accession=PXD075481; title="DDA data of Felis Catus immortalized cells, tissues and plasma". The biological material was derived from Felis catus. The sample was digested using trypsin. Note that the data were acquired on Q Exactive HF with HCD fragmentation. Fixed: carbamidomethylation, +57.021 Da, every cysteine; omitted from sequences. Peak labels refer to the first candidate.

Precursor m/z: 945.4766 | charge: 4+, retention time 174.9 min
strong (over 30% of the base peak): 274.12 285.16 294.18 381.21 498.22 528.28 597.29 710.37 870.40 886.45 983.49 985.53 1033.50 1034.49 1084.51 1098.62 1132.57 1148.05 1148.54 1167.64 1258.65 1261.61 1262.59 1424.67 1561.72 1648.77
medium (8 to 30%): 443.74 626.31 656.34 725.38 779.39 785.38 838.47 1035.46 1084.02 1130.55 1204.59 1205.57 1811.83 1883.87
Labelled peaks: 294.18 [y2], 381.21 [y3], 528.28 [y4], 656.34 [y5], 785.38 [y6], 1033.50 [y8], 1132.57 [y9], 1261.61 [y10], 1424.67 [y11], 1561.72 [y12], 1648.77 [y13], 1811.83 [y14], 1084.02 [y18++], 1148.05 [y20++], 1204.59 [y21++], 886.45 [b8], 443.74 [b8++], 985.53 [b9], 1098.62 [b10], 1258.65 [b11], 274.12 [LC internal], 285.16 [GVQ internal], 498.22 [PPSSE internal], 597.29 [PPSSEV internal], 1148.54 [y20++ 13C]
What it could be:
1) FLKPPSSEVLCILGAGVQAYSHYEVFTEQFSFK (99%)
Modifications: only the fixed ones | Elemental formula: C177H260N40O50S | Cleavages seen: 19 of 32 | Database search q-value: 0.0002 | Protein: Ketimine reductase mu-crystallin (CRYM, A0ABI7YTM2) | Residues: 130-162 | Protein's organism: Felis catus | Measured neutral mass: 3777.877 Da